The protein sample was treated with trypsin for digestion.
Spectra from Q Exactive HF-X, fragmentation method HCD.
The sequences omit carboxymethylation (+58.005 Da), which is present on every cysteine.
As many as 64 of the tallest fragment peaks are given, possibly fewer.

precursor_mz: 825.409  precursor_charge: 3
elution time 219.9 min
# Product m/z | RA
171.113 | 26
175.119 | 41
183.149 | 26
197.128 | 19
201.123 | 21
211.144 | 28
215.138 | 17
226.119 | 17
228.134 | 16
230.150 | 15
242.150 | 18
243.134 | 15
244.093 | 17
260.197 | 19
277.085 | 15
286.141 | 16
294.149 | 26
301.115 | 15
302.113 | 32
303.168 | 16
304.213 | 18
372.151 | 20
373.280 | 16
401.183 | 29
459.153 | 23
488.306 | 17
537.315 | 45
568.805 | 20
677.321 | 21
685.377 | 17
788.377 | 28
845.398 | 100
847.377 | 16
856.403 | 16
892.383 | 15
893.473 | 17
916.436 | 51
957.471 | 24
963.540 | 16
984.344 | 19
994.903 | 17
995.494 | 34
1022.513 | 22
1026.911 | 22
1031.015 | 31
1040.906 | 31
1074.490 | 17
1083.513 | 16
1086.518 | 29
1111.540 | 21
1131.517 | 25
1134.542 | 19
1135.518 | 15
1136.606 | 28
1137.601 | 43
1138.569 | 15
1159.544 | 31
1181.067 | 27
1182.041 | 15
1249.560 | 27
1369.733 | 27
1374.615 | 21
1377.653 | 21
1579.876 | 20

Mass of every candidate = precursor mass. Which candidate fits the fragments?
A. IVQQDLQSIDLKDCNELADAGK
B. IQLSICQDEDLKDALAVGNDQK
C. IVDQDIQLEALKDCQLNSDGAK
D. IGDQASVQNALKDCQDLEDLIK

Result: D, IGDQASVQNALKDCQDLEDLIK. Ion types: b and y; matched: 2 for A, 3 for B, 2 for C and 11 for D.

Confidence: confident, 99%
What each peak is: {"171.113": "b2", "260.197": "y2", "286.141": "b3", "301.115": "GDQ internal", "372.151": "GDQA internal", "373.280": "y3", "488.306": "y4", "995.494": "y17++", "1022.513": "y18-NH3++", "1031.015": "y18++", "1086.518": "y19-NH3++", "1134.542": "y9", "1181.067": "y21++", "1249.560": "y10", "1377.653": "y11"}